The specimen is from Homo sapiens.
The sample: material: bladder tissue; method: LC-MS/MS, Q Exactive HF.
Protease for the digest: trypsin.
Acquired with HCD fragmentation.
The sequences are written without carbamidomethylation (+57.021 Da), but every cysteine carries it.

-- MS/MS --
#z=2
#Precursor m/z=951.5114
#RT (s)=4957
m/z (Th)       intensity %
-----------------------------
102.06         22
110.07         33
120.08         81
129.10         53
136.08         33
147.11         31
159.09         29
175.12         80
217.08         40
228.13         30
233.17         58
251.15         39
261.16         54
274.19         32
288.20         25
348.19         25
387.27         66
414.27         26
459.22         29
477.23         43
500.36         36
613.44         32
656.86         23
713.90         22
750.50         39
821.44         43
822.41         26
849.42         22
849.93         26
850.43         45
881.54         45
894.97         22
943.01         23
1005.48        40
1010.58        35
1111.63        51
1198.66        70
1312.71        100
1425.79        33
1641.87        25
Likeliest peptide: IFSELNSTEMHLIIVR [99%]
Molecular formula: C85H140N22O25S
Share of listed intensity explained: 76%
Source protein: Coiled-coil and C2 domain-containing protein 1B (CC2D1B, Q5T0F9)
Protein positions: 692-707
Order not fixed by the main ion series: none
Assignments: y1 +R (175.12), y2 +V (274.19), y3 +I (387.27), y4 +I (500.36), y5 +L (613.44), y6 +H (750.50), y7 +M (881.54), y8 +E (1010.58), y9 +T (1111.63), y10 +S (1198.66), y11 +N (1312.71), y11 2+ (656.86), y12 +L (1425.79), y14 +SE (1641.87), y14 2+ (821.44), y15 2+ +F (894.97), b2 +IF (261.16), b3 +S (348.19), b4 +E (477.23), b4-H2O (459.22), a2 (233.17), parent-NH3 2+ (943.01), internal-SE (217.08), internal-LN (228.13), internal-HL (251.15), immonium E (102.06), immonium H (110.07), immonium F (120.08)